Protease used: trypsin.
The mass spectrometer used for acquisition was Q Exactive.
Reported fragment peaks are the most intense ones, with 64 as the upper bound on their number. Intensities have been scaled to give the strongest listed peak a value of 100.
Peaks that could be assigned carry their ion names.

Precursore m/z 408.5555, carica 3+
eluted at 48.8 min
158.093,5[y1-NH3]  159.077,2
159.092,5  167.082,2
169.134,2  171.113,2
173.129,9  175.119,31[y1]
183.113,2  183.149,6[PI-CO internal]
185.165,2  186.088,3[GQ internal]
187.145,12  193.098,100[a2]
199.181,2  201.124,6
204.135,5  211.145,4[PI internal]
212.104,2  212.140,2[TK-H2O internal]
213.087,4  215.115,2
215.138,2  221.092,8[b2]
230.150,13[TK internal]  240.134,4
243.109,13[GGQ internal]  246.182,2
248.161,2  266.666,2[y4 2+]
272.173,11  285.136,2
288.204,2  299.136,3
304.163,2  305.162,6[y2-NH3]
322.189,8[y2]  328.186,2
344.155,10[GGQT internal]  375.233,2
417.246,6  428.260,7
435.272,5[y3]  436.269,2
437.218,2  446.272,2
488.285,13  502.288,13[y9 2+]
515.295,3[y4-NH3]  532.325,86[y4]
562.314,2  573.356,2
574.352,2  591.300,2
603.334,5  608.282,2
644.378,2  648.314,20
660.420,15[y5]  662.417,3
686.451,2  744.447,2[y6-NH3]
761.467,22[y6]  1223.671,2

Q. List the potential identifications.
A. GYGGQTKPIFR, probability 0.99